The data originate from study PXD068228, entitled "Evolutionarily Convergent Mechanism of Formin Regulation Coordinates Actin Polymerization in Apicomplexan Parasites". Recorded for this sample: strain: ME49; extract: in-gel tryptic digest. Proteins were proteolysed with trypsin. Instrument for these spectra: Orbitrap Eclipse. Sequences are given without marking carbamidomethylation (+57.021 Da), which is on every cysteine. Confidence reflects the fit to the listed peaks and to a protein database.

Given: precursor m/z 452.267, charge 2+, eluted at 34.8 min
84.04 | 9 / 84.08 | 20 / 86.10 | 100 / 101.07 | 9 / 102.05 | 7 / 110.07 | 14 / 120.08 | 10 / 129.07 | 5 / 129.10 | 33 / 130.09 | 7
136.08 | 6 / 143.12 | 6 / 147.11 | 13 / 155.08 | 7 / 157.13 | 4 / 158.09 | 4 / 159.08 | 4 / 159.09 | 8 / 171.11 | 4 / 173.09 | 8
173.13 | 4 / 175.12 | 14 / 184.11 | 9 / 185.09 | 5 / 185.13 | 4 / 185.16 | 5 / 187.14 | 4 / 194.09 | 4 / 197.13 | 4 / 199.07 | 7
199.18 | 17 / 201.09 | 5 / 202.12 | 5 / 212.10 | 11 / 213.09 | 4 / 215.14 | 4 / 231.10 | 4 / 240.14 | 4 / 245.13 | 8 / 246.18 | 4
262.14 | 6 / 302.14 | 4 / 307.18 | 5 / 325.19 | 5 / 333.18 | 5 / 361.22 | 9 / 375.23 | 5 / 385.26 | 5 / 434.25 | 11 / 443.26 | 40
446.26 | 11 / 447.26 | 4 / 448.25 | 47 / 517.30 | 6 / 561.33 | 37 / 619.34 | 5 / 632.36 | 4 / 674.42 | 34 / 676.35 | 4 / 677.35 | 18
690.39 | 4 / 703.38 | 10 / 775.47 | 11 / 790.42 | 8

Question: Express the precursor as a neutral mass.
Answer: Neutral mass: 902.519 Da; formula: (m/z − 1.00728) × 2.

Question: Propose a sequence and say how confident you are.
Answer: QTLLSVSR (99%)

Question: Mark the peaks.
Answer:
- imm. Q-NH3, 84.04
- imm. L/I, 86.10
- a1, 101.07
- y1-NH3, 158.09
- y1, 175.12
- internal TL-CO, 187.14
- internal TL-H2O, 197.13
- a2, 202.12
- b2-H2O, 212.10
- b2-NH3, 213.09
- internal TL, 215.14
- y2-NH3, 245.13
- b3-H2O, 325.19
- y3, 361.22
- precursor-H2O^2, 443.26
- y4, 448.25
- y5, 561.33
- y6, 674.42
- y7, 775.47

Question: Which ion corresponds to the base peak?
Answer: m/z 86.10 corresponds to imm. L/I, i.e. the immonium ion of leucine or isoleucine.

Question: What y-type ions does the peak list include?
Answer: y1, y3, y4, y5, y6 and y7.

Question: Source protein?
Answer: 30S ribosomal protein S5, putative (TGME49_285970, S8F5G8), residues 885 to 892.

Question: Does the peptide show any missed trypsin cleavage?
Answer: Zero.